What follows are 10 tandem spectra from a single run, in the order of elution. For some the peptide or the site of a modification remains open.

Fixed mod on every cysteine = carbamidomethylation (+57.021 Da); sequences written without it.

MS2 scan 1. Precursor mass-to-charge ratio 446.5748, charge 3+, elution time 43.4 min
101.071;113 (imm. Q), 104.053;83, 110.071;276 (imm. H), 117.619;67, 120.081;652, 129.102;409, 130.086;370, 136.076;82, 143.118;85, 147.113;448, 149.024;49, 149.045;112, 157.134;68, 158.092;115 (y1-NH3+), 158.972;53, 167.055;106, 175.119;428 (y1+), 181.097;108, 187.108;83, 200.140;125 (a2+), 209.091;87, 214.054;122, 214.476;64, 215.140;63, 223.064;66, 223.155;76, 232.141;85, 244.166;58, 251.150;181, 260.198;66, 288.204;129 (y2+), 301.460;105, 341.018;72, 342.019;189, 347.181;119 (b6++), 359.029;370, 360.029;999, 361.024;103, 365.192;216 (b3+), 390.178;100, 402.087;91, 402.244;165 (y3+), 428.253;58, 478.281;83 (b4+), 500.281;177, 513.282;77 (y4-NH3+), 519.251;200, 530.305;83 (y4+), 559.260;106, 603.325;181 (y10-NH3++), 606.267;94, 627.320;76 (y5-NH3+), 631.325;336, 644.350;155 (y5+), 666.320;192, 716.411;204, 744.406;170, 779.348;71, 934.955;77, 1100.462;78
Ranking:
1. NIHISQNQNLR with an M+1 precursor | 99%
Monoisotopic mass: 1335.7007 Da; Cleavages seen: 7 of 10; Order not fixed by the main ion series: N1-H3, S5-Q6

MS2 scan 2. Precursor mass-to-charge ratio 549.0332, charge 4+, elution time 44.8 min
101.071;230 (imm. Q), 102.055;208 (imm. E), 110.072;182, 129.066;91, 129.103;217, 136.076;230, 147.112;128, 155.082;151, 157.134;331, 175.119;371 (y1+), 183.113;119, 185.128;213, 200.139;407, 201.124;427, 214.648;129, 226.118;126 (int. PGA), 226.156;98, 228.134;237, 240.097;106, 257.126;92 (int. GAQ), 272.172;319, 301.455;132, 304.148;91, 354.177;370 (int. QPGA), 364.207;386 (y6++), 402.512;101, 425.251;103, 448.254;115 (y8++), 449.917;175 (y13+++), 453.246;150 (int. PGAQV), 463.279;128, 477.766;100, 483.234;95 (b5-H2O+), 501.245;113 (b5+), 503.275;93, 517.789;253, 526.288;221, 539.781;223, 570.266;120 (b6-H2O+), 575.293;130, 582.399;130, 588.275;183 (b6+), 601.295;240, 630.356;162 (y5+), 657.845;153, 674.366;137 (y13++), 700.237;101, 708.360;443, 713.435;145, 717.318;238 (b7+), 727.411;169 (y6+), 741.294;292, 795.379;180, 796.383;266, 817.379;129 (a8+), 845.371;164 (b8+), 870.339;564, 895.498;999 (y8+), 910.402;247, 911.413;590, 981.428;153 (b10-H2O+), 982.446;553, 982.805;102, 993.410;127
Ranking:
1. GRGETSEQPGAQVPAPPKTER with an M+1 precursor | 90%
Monoisotopic mass: 2191.0982 Da; Cleavages seen: 8 of 20; Order not fixed by the main ion series: G1-T5, P9-V13, P14-A15, P17-E20

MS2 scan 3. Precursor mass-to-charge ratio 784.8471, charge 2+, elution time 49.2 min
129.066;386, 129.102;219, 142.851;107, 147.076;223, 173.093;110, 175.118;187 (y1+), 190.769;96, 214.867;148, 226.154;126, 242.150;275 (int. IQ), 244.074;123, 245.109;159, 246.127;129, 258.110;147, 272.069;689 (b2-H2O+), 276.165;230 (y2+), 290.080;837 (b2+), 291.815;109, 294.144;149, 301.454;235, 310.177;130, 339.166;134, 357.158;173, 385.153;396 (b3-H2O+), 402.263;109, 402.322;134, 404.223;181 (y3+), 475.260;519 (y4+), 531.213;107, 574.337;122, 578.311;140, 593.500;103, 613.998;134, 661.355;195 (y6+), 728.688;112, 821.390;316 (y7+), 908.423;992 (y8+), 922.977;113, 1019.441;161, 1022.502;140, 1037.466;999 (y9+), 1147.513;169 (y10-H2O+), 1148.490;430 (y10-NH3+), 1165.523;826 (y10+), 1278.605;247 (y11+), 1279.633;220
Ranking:
1. ECIQESCSVAQTR with an M+1 precursor | 99%
Monoisotopic mass: 1566.6766 Da; Cleavages seen: 10 of 12; Order not fixed by the main ion series: E1-C2, S8-V9

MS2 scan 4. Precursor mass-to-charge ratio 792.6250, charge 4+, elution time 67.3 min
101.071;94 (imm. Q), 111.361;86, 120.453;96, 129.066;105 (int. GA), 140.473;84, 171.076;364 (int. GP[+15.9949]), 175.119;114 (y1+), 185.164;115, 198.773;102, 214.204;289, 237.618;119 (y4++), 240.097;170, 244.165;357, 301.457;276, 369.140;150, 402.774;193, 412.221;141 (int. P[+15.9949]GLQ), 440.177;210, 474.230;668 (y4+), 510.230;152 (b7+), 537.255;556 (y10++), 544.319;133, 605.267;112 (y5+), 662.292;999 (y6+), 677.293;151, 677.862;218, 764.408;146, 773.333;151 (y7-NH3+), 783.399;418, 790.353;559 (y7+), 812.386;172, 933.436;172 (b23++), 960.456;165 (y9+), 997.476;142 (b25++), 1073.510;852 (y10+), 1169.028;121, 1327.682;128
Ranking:
1. GGAGP[+15.9949]PGP[+15.9949]EGGKGPAGPP[+15.9949]GPPGAAGTP[+15.9949]GLQGMP[+15.9949]GER | 5%
2. GGAGPP[+15.9949]GP[+15.9949]EGGKGP[+15.9949]AGPPGPPGAAGTP[+15.9949]GLQGMP[+15.9949]GER | 5%
3. GGAGP[+15.9949]PGP[+15.9949]EGGKGPAGPPGPP[+15.9949]GAAGTP[+15.9949]GLQGMP[+15.9949]GER | 5%
4. GGAGP[+15.9949]PGPEGGKGP[+15.9949]AGPP[+15.9949]GPPGAAGTP[+15.9949]GLQGMP[+15.9949]GER | 5%
Positional isomers that this scan does not fully resolve.

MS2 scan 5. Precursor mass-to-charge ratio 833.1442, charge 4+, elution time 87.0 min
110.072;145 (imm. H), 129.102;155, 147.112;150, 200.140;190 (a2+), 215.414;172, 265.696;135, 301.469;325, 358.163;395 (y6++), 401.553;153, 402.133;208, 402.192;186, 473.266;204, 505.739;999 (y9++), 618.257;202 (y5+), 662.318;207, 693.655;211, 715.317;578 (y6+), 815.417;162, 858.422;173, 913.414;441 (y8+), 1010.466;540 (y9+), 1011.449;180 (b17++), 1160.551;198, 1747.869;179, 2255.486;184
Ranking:
1. NLEEVEHCVEDKPGTHFTPVPPTPPDACR with an M+1 precursor | 60%

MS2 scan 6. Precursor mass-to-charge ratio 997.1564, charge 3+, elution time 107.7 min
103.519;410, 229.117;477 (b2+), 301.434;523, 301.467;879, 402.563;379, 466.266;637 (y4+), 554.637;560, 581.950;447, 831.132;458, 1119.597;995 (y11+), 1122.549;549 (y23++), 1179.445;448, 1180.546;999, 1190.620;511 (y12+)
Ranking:
1. IDSSDGGISANNLSHATSAAPSGLVEAVGYK with an M+1 precursor | 60%

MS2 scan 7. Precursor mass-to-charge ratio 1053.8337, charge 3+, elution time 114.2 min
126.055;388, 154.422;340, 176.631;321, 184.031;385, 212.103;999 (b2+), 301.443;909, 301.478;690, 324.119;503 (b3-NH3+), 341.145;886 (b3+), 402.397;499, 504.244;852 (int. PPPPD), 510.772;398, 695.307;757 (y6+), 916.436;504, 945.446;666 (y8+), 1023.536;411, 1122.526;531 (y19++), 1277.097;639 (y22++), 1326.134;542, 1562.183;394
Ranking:
1. NPEAPPPPDPTWEEQQTSVLHLSGDNFR with an M+1 precursor | 60%

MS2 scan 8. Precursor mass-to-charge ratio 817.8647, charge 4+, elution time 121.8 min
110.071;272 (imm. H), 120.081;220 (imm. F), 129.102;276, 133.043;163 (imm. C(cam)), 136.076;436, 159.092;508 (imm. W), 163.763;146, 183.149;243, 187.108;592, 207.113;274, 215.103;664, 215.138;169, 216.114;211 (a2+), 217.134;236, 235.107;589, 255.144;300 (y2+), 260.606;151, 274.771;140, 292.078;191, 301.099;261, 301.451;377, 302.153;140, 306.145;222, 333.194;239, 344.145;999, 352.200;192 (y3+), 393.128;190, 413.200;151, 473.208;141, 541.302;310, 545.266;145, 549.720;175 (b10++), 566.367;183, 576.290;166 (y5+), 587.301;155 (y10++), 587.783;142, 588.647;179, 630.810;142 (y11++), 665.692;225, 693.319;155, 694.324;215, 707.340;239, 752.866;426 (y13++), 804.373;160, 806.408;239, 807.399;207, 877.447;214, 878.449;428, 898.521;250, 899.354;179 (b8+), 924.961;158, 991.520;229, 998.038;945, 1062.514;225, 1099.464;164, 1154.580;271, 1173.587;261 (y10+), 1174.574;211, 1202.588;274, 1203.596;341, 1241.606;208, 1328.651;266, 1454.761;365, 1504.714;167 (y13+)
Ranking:
1. GWDAHTACQALGTCMTPFSPLQCVHSPHV with an M+3 precursor | 85%
2. GWDAHTACQ[+0.9840]ALGTCMTPFSPLQCVHSPHV with an M+2 precursor | 5%
Deamidation and a 13C precursor both add about 1 Da.
Monoisotopic mass: 3264.4362 Da; Cleavages seen: 8 of 28; From protein: Pulmonary surfactant-associated protein B (SFTPB, A0A4X1W031); Protein's organism: Sus scrofa; Order not fixed by the main ion series: G1-C8, Q9-A10, L11-T16, P17-F18, P20-V24, H25-S26, H28-V29

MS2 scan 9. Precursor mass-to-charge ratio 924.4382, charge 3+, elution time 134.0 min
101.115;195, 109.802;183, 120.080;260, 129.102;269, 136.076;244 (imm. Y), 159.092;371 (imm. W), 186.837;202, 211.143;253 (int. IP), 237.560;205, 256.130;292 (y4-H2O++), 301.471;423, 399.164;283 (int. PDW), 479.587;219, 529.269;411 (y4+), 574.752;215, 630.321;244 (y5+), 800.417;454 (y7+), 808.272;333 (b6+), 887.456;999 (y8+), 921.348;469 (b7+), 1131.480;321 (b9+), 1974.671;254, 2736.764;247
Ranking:
1. CEMSHYIPLPASPDWVSGLTPEQR with an M+1 precursor | 90%
Monoisotopic mass: 2769.2891 Da; Cleavages seen: 7 of 23; Order not fixed by the main ion series: C1-Y6, P8-L9, P10-V16, G18-L19, P21-R24

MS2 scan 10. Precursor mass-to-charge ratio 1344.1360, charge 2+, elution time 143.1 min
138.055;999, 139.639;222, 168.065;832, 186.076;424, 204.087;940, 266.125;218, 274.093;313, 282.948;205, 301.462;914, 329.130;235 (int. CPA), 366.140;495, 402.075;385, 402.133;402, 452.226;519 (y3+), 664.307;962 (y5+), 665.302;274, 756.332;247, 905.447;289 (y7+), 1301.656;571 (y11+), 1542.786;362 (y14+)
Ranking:
1. YFYDQCPAVAGLGPIEQLPDYNR with an M+1 precursor | 60%

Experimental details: This one is from Sus scrofa domesticus. Proteolysis was carried out with trypsin. Setup: Q Exactive HF, HCD.